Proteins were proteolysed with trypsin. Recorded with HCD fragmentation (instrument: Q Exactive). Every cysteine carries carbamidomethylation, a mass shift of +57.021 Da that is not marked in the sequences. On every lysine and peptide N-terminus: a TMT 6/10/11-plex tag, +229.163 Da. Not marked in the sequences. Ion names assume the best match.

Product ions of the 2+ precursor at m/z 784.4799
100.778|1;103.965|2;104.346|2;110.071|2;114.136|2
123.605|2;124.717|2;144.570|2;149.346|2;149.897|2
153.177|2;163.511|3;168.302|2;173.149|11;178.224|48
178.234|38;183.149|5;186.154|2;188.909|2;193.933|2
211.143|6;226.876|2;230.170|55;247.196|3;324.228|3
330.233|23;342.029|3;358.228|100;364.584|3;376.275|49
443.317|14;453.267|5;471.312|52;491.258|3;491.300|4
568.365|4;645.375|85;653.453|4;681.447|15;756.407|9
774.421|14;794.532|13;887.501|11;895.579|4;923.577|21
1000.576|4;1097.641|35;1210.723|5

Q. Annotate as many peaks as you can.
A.
376.275 y_1
491.300 y_2
645.375 y_4
774.421 y_5
887.501 y_6
1000.576 y_7
1097.641 y_8
1210.723 y_9
358.228 b_1
471.312 b_2
568.365 b_3
681.447 b_4
794.532 b_5
923.577 b_6
756.407 y_5-H2O
330.233 a_1
443.317 a_2
653.453 a_4
895.579 a_6
183.149 internal LP-CO
211.143 internal LP
324.228 internal LPI
453.267 internal PILE
230.170 tag ion

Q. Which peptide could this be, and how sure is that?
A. QLPILEPGDK, probability 99%